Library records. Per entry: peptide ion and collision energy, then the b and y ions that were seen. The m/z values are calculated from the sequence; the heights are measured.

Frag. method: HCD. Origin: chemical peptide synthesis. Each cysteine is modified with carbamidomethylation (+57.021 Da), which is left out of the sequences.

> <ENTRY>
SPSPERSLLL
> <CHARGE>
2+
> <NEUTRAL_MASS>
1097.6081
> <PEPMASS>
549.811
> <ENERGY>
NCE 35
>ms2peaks
	mz:132.102 ab:170 y1
	mz:185.092 ab:480 b2
	mz:245.186 ab:130 y2
	mz:272.124 ab:130 b3
	mz:371.180 ab:40 b7++
	mz:414.253 ab:120 y7++
	mz:427.722 ab:60 b8++
	mz:457.769 ab:10 y8++
	mz:484.264 ab:20 b9++
	mz:506.295 ab:80 y9++
	mz:601.403 ab:50 y5
	mz:654.321 ab:30 b6
	mz:730.446 ab:70 y6
	mz:741.353 ab:70 b7
	mz:827.499 ab:999 y7
	mz:854.437 ab:270 b8
	mz:914.531 ab:739 y8
	mz:967.521 ab:120 b9
	mz:1011.583 ab:30 y9

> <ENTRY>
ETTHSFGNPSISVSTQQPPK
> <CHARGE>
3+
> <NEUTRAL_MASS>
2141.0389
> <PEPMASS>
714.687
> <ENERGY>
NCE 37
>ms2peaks
	mz:147.113 ab:110 y1
	mz:171.113 ab:40 y3++
	mz:235.106 ab:20 b4++
	mz:244.166 ab:280 y2
	mz:341.218 ab:999 y3
	mz:437.688 ab:20 b8++
	mz:469.204 ab:70 b4
	mz:469.277 ab:40 y4
	mz:486.215 ab:50 b9++
	mz:529.731 ab:20 b10++
	mz:556.236 ab:90 b5
	mz:597.336 ab:40 y5
	mz:698.383 ab:70 y6
	mz:703.305 ab:50 b6
	mz:760.326 ab:100 b7
	mz:785.415 ab:270 y7
	mz:874.369 ab:500 b8
	mz:884.484 ab:80 y8
	mz:971.516 ab:230 y9
	mz:1058.454 ab:70 b10
	mz:1084.600 ab:30 y10

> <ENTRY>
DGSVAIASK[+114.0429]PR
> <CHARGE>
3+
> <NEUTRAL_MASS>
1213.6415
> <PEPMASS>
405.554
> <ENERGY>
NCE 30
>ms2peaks
	mz:136.589 ab:30 y2++
	mz:173.056 ab:90 b2
	mz:175.119 ab:190 y1
	mz:257.658 ab:20 y3++
	mz:260.088 ab:100 b3
	mz:272.172 ab:719 y2
	mz:301.174 ab:70 y4++
	mz:336.693 ab:60 y5++
	mz:359.156 ab:60 b4
	mz:393.235 ab:30 y6++
	mz:430.193 ab:310 b5
	mz:514.310 ab:170 y3
	mz:543.277 ab:70 b6
	mz:601.342 ab:829 y4
	mz:672.379 ab:999 y5
	mz:785.463 ab:110 y6
	mz:856.500 ab:80 y7

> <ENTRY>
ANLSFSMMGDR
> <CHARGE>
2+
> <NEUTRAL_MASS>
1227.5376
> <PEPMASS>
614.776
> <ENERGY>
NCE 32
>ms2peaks
	mz:175.119 ab:170 y1
	mz:186.087 ab:969 b2
	mz:290.146 ab:20 y2
	mz:299.171 ab:170 b3
	mz:347.167 ab:130 y3
	mz:386.203 ab:60 b4
	mz:422.178 ab:10 y7++
	mz:478.208 ab:170 y4
	mz:609.248 ab:190 y5
	mz:696.280 ab:619 y6
	mz:843.349 ab:709 y7
	mz:930.381 ab:999 y8
	mz:1043.465 ab:290 y9

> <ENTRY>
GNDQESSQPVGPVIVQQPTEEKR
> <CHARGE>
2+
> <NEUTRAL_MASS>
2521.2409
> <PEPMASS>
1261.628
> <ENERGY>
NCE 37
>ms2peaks
	mz:172.072 ab:120 b2
	mz:175.119 ab:350 y1
	mz:287.099 ab:220 b3
	mz:303.214 ab:370 y2
	mz:415.157 ab:180 b4
	mz:432.257 ab:230 y3
	mz:544.200 ab:190 b5
	mz:561.299 ab:140 y4
	mz:631.232 ab:80 b6
	mz:712.399 ab:20 y12++
	mz:718.264 ab:80 b7
	mz:740.910 ab:40 y13++
	mz:759.400 ab:999 y6
	mz:838.970 ab:70 y15++
	mz:846.322 ab:50 b8
	mz:887.458 ab:260 y7
	mz:943.375 ab:20 b9
	mz:1015.517 ab:370 y8
	mz:1042.444 ab:30 b10
	mz:1054.553 ab:10 y19++
	mz:1114.585 ab:490 y9
	mz:1227.669 ab:280 y10
	mz:1326.738 ab:40 y11
	mz:1423.790 ab:340 y12
	mz:1480.812 ab:619 y13
	mz:1579.880 ab:90 y14
	mz:1676.933 ab:819 y15
	mz:1804.992 ab:10 y16
	mz:1892.024 ab:30 y17
	mz:1979.056 ab:30 y18

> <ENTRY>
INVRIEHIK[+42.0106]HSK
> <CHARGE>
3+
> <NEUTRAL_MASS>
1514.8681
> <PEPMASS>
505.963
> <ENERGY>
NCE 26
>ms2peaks
	mz:147.113 ab:120 y1
	mz:228.134 ab:60 b2
	mz:234.145 ab:230 y2
	mz:327.700 ab:150 y5++
	mz:371.204 ab:110 y3
	mz:396.230 ab:200 y6++
	mz:431.748 ab:599 b7++
	mz:488.290 ab:130 b8++
	mz:541.309 ab:300 y4
	mz:573.343 ab:210 b9++
	mz:595.344 ab:120 y9++
	mz:641.873 ab:360 b10++
	mz:644.878 ab:410 y10++
	mz:654.393 ab:320 y5
	mz:685.389 ab:290 b11++
	mz:701.899 ab:999 y11++
	mz:725.430 ab:270 b6
	mz:791.452 ab:40 y6
	mz:862.489 ab:220 b7
	mz:975.573 ab:40 b8
	mz:1145.679 ab:60 b9

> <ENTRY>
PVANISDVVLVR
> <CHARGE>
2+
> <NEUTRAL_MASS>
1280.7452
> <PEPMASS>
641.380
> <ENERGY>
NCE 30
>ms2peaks
	mz:175.119 ab:70 y1
	mz:197.128 ab:410 b2
	mz:268.166 ab:210 b3
	mz:274.187 ab:30 y2
	mz:382.208 ab:240 b4
	mz:387.271 ab:60 y3
	mz:486.340 ab:60 y4
	mz:495.293 ab:110 b5
	mz:585.408 ab:150 y5
	mz:697.352 ab:30 b7
	mz:700.435 ab:120 y6
	mz:787.467 ab:719 y7
	mz:796.420 ab:10 b8
	mz:895.488 ab:20 b9
	mz:900.551 ab:210 y8
	mz:1014.594 ab:330 y9
	mz:1085.631 ab:999 y10
	mz:1184.700 ab:110 y11

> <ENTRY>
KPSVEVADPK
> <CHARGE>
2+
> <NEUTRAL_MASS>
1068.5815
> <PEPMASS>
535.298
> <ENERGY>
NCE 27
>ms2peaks
	mz:147.113 ab:20 y1
	mz:226.155 ab:100 b2
	mz:244.166 ab:999 y2
	mz:471.251 ab:50 y9++
	mz:541.298 ab:10 b5
	mz:640.366 ab:20 b6
	mz:711.404 ab:10 b7
	mz:826.430 ab:859 b8
	mz:844.441 ab:40 y8
	mz:941.494 ab:80 y9